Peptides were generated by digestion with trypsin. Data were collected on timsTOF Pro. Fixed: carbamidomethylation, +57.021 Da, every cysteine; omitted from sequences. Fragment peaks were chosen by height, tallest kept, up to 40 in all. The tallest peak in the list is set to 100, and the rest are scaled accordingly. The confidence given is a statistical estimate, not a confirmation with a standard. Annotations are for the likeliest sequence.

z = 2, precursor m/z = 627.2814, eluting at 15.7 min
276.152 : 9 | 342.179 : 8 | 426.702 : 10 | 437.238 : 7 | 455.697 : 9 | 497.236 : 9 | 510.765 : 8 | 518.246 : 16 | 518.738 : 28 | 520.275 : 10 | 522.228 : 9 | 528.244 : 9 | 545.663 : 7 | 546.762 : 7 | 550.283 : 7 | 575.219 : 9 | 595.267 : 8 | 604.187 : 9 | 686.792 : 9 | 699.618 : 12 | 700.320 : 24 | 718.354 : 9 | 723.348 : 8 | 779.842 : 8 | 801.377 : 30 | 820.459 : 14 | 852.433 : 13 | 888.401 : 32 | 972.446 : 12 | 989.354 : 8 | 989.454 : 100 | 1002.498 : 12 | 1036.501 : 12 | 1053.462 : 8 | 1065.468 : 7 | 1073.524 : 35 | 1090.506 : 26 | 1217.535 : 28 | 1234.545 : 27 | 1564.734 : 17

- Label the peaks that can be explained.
  - y2, 276.15
- y5, 700.32
- y6, 801.38
- y7, 888.40
- y8-NH3, 972.45
- y8, 989.45
- y9, 1090.51

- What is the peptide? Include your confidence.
  YTTSTYNFEK [confident]